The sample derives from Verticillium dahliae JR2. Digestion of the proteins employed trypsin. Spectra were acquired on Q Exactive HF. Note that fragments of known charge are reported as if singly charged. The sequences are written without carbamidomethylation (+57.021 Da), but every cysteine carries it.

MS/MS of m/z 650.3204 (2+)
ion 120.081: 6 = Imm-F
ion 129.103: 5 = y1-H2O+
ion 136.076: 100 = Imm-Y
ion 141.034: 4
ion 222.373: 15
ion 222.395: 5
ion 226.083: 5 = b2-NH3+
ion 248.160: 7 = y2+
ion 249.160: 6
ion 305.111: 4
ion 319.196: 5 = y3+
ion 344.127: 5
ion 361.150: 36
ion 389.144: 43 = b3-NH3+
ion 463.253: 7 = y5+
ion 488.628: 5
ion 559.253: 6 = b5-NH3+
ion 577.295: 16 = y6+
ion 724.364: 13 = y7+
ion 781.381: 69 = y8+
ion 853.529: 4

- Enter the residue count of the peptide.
  Length: 12 residues.

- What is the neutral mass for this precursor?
  1298.626 Da; that is (m/z − 1.00728) times 2.

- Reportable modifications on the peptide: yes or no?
  The answer is no.

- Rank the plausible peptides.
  {"QNYLGFNSGATK": "99%"}